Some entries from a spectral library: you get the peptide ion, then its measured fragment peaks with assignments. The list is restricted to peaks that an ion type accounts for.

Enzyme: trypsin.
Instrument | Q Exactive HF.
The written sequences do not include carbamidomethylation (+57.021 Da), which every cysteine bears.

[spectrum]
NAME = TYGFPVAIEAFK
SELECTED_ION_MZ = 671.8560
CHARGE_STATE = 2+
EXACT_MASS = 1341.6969
1. (237.123 100) [a2+]
2. (136.076 60) [Imm-Y]
3. (120.081 49) [Imm-F]
4. (322.139 43) [b3+]
5. (265.118 39) [b2+]
6. (129.102 29) [y1-H2O+]
7. (874.500 26) [y8+]
8. (147.112 21) [y1+]
9. (268.165 20) [int(PVA)]
10. (314.172 17) [int(AIE)]
11. (130.086 15) [y1-NH3+]
12. (678.382 11) [y6+]
13. (581.329 10) [int(PVAIEA)]
14. (102.055 9) [Imm-E]
15. (294.180 8) [y2+]
16. (365.218 8) [y3+]
17. (494.261 7) [y4+]
18. (381.248 7) [int(PVAI)]
19. (1078.589 6) [y10+]
20. (510.291 6) [int(PVAIE)]
21. (413.240 4) [int(VAIE)]
Confidence in the match: 0.99

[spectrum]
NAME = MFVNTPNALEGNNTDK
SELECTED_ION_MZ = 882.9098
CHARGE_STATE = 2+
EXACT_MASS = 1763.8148
1. (251.121 100) [a2+]
2. (1172.551 77) [y11+]
3. (279.115 73) [b2+]
4. (648.293 35) [y6+]
5. (777.333 29) [y7+]
6. (129.102 29) [y1-H2O+]
7. (147.112 27) [y1+]
8. (283.142 18) [int(PNA)]
9. (890.421 17) [y8+]
10. (961.458 17) [y9+]
11. (477.229 14) [y4+]
12. (1155.532 14) [y11-NH3+]
13. (315.166 12) [int(VNT)]
14. (1075.505 11) [y10+]
15. (130.086 10) [y1-NH3+]
16. (297.155 10) [int(VNT-H2O)]
17. (378.182 10) [b3+]
18. (1273.592 6) [y12+]
19. (591.269 6) [y5+]
Confidence in the match: 0.90

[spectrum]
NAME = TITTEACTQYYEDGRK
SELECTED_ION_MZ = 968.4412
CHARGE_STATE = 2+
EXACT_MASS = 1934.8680
1. (187.144 100) [a2+]
2. (215.139 47) [b2+]
3. (360.234 44) [y3+]
4. (1390.601 40) [y11+]
5. (1319.565 36) [y10+]
6. (1159.534 34) [y9+]
7. (930.426 31) [y7+]
8. (1721.756 28) [y14+]
9. (767.366 23) [y6+]
10. (185.092 21) [int(TT-H2O)]
11. (1620.696 19) [y13+]
12. (1058.495 18) [y8+]
13. (314.134 17) [int(TTE-H2O)]
14. (1519.638 16) [y12+]
15. (604.308 15) [y5+]
16. (475.266 14) [y4+]
17. (298.176 12) [b3-H2O+]
18. (399.222 12) [b4-H2O+]
19. (203.102 11) [int(TT)]
20. (316.187 10) [b3+]
21. (136.076 10) [Imm-Y]
22. (231.097 9) [int(TE)]
23. (332.144 9) [int(TTE)]
24. (989.437 8) [b9-NH3+]
25. (802.339 8) [y13-NH3++]
26. (1373.586 7) [y11-NH3+]
27. (1302.547 7) [y10-NH3+]
28. (302.136 7) [int(TEA)]
29. (147.113 7) [y1+]
30. (403.180 7) [int(TTEA)]
31. (528.264 7) [b5-H2O+]
32. (861.875 6) [y14++ M+1]
33. (1041.457 6) [y8-NH3+]
34. (213.086 6) [int(TE-H2O)]
35. (599.303 4) [b6-H2O+]
36. (861.373 3) [y14++]
37. (230.113 3) [int(TQ)]
38. (751.329 3) [y12-H2O++]
39. (197.128 3) [b2-H2O+]
40. (1502.638 3) [y12-NH3+]
Confidence in the match: 0.99

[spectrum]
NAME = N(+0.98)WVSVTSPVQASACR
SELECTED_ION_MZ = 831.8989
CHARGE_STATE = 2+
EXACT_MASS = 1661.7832
1. (1076.513 100) [y10+]
2. (302.113 95) [b2+]
3. (888.434 77) [y8+]
4. (1262.614 66) [y12+]
5. (274.118 59) [a2+]
6. (975.466 52) [y9+]
7. (470.202 29) [b4-H2O+]
8. (1175.581 25) [y11+]
9. (175.119 16) [y1+]
10. (159.092 12) [Imm-W]
11. (1361.688 11) [y13+]
12. (401.181 11) [b3+]
13. (564.253 11) [y5+]
14. (133.043 10) [Imm-C(cam)]
15. (187.108 9) [int(VS)]
16. (201.123 9) [int(VT)]
17. (493.219 9) [y4+]
18. (488.211 9) [b4+]
19. (692.312 9) [y6+]
20. (169.097 7) [int(VS-H2O)]
21. (569.270 7) [b5-H2O+]
22. (197.128 7) [int(PV)]
23. (871.404 6) [y8-NH3+]
24. (406.185 6) [y3+]
25. (173.128 6) [int(VT-CO)]
26. (791.375 5) [y7+]
27. (169.133 5) [int(PV-CO)]
28. (325.187 5) [int(PVQ)]
29. (444.720 5) [y8++]
30. (159.113 5) [int(VS-CO)]
31. (1244.604 4) [y12-H2O+]
32. (384.154 4) [b3-NH3+]
Confidence in the match: 0.98

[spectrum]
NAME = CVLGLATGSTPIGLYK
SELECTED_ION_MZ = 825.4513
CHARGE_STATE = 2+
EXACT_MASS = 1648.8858
1. (232.111 100) [a2+]
2. (260.106 57) [b2+]
3. (690.418 44) [y6+]
4. (1107.604 25) [y11+]
5. (480.281 22) [y4+]
6. (1036.567 21) [y10+]
7. (935.518 18) [y9+]
8. (430.211 18) [b4+]
9. (136.076 17) [Imm-Y]
10. (133.043 15) [a1+]
11. (1277.710 14) [y13+]
12. (310.177 12) [y2+]
13. (373.191 12) [b3+]
14. (381.250 9) [int(PIGL)]
15. (129.102 9) [y1-H2O+]
16. (147.113 9) [y1+]
17. (1390.789 8) [y14+]
18. (791.466 7) [y7+]
19. (171.113 7) [int(LG)]
20. (284.197 7) [int(LGL)]
21. (268.166 6) [int(PIG)]
22. (183.149 5) [int(PI-CO)]
23. (878.500 5) [y8+]
24. (544.314 4) [int(PIGLY)]
25. (242.150 4) [int(GLA)]
26. (130.086 4) [y1-NH3+]
27. (143.118 4) [int(LG-CO)]
28. (423.262 4) [y3+]
29. (1089.588 4) [y11-H2O+]
30. (543.300 3) [b5+]
31. (211.144 3) [int(PI)]
32. (213.160 3) [int(VL)]
33. (270.181 3) [int(VLG)]
34. (185.165 3) [int(VL-CO)]
35. (199.108 3) [int(TP)]
Confidence in the match: 0.99